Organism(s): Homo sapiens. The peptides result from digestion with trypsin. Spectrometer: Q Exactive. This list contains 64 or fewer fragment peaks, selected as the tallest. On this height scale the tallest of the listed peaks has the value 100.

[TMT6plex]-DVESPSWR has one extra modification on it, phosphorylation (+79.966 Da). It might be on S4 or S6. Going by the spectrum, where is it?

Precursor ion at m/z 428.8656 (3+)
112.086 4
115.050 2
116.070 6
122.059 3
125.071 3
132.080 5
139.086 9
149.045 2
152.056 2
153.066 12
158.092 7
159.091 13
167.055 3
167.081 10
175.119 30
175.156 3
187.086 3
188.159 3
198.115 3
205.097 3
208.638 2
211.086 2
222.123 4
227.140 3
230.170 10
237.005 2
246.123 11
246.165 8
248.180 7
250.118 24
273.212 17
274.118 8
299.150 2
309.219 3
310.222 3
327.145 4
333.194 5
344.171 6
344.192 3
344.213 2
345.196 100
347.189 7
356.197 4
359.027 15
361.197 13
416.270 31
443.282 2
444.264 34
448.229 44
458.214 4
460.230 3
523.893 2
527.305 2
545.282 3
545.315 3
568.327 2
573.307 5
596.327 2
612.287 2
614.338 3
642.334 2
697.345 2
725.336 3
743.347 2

It is on S4, making the peptide [TMT6plex]-DVES[Phospho]PSWR. On the basis of y3 at 448.229 and y4 at 545.282, the site that fits is S4, not S6.

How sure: 0.98
Assigned peaks:
| m/z | ion |
|---|---|
| 112.086 | imm(R-NH3) |
| 158.092 | y1-NH3 |
| 159.091 | imm(W) |
| 175.119 | y1 |
| 230.170 | whole tag |
| 246.123 | SW-CO internal |
| 274.118 | SW internal |
| 344.171 | y2-NH3 |
| 345.196 | b1 |
| 361.197 | y2 |
| 416.270 | a2 |
| 444.264 | b2 |
| 448.229 | y3 |
| 545.282 | y4 |
| 545.315 | a3 |
| 573.307 | b3 |
| 642.334 | b4-H3PO4 |
| 743.347 | y6-H3PO4 |